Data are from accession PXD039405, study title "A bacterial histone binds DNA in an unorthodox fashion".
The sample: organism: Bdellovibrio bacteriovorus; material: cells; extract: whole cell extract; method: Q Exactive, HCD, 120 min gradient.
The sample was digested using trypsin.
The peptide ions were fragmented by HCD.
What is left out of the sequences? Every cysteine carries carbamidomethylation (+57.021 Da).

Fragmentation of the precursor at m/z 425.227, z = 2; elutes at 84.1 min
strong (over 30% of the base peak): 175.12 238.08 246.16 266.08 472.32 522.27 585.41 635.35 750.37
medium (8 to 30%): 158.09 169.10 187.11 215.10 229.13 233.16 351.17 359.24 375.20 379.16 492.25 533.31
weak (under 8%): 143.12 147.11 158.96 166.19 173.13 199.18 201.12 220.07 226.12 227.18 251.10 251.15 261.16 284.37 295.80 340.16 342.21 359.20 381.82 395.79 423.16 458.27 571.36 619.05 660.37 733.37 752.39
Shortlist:
1. VDLFEAR [confident, 99%]
Modified residues: none
Molecular formula: C38H60N10O12
Matched intensity: 38%
Bonds covered: 6 of 6
From protein: Phosphonate ABC transporter ATP-binding protein (B9G79_14215, A0A1Z3NB12)
Protein's organism: Bdellovibrio bacteriovorus
Neutral mass: 848.439 Da
Residues the ladder does not order: none
Fragment matches: 750.37 is y6; 522.27 is y4; 246.16 is y2; 635.35 is y5; 175.12 is y1; 215.10 is b2; 187.11 is a2; 375.20 is y3; 229.13 is y2-NH3; 158.09 is y1-NH3